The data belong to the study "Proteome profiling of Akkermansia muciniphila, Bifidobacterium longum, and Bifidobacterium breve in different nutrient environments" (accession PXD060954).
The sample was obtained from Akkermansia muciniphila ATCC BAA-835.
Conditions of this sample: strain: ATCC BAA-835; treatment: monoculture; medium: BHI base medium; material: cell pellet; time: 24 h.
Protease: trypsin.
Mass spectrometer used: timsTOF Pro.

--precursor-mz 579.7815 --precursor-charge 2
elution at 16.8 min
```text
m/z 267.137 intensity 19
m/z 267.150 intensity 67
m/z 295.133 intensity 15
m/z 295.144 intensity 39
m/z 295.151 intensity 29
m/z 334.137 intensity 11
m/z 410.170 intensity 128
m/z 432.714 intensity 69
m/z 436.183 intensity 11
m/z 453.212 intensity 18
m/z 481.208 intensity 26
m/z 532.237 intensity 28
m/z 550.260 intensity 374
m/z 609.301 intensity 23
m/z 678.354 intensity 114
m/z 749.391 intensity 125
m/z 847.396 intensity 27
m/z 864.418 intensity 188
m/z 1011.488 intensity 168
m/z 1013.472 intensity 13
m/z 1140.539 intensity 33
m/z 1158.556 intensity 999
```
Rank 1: FFDAKPYDR
Confidence: high
Modified residues: none; Calculated mass: 1157.5506 Da; Backbone bonds with an ion: 6 of 8; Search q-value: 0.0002; Protein's organism: Akkermansia muciniphila; Order taken from the database: Y7-R9
Assigned peaks: 453.212 is y3 | 550.260 is y4 | 678.354 is y5 | 749.391 is y6 | 864.418 is y7 | 432.714 is y7^2+ | 1011.488 is y8 | 295.144 is b2 | 410.170 is b3 | 481.208 is b4 | 609.301 is b5 | 436.183 is y3-NH3 | 847.396 is y7-NH3 | 267.150 is a2 | 1158.556 is precursor | 334.137 is internal-FDA